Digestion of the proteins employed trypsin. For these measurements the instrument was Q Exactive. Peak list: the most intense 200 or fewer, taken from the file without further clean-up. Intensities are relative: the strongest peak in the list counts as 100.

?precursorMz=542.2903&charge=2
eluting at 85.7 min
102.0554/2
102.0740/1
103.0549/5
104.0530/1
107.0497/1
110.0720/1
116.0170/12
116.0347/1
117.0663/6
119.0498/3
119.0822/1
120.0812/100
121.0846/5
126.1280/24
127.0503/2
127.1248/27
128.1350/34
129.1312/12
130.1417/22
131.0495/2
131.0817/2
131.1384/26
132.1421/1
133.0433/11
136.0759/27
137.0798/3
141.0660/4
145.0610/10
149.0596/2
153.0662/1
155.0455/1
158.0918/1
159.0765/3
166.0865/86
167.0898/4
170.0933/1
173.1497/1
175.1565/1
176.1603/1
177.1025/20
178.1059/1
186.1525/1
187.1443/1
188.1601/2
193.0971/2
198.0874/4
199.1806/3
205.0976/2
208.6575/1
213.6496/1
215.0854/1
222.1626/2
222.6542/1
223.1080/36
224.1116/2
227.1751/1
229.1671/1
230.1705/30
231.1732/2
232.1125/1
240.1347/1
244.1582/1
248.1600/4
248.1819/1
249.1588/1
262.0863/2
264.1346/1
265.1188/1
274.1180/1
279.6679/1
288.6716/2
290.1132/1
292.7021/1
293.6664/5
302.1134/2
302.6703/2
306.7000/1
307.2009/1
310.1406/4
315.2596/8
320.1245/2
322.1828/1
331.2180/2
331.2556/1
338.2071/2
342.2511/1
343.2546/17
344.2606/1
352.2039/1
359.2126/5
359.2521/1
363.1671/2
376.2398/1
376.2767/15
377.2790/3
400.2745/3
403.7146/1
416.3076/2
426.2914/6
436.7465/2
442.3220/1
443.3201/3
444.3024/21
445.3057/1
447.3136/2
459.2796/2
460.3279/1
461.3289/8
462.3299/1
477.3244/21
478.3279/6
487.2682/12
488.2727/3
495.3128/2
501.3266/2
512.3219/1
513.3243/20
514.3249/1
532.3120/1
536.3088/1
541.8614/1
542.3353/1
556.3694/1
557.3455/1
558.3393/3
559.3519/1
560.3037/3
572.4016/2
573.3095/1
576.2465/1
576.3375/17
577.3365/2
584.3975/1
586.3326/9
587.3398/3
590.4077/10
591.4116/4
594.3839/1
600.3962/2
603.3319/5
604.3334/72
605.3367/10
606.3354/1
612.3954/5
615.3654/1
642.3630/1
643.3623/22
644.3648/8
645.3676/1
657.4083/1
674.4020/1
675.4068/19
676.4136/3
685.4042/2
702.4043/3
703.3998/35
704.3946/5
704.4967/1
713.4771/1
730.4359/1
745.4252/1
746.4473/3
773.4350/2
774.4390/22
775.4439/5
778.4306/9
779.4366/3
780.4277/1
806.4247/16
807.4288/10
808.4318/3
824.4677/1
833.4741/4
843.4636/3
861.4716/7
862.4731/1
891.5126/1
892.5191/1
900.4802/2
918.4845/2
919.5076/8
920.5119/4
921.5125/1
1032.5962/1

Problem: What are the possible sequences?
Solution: [TMT6plex]-LTC[Carbamidomethyl]VASGF
Probability correct: 0.99

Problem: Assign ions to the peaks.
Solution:
- 166.0865: y1
- 223.1080: y2
- 310.1406: y3
- 343.2546: b1
- 444.3024: b2
- 604.3334: b3
- 703.3998: b4
- 774.4390: b5
- 861.4716: b6
- 918.4845: b7
- 205.0976: y2-H2O
- 363.1671: y4-H2O
- 426.2914: b2-H2O
- 843.4636: b6-H2O
- 900.4802: b7-H2O
- 315.2596: a1
- 416.3076: a2
- 576.3375: a3
- 675.4068: a4
- 746.4473: a5
- 833.4741: a6
- 117.0663: int. SG-CO
- 127.0503: int. SG-H2O
- 131.0817: int. AS-CO
- 141.0660: int. AS-H2O
- 145.0610: int. SG
- 159.0765: int. AS
- 262.0863: int. TC[Carbamidomethyl]
- 120.0812: Imm-F
- 133.0433: Imm-C(cam)
- 230.1705: intact tag
- 126.1280: reporter ion
- 127.1248: reporter ion
- 128.1350: reporter ion
- 129.1312: reporter ion
- 130.1417: reporter ion
- 131.1384: reporter ion
- 121.0846: Imm-F 13C
- 132.1421: reporter ion 13C
- 167.0898: y1 13C
- 224.1116: y2 13C
- 231.1732: intact tag 13C
- 344.2606: b1 13C
- 445.3057: b2 13C
- 577.3365: a3 13C
- 605.3367: b3 13C
- 606.3354: b3 13C2
- 676.4136: a4 13C
- 775.4439: b5 13C
- 862.4731: b6 13C

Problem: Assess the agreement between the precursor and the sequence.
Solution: Against the calculated m/z of 542.2889, the error is +2.5 ppm.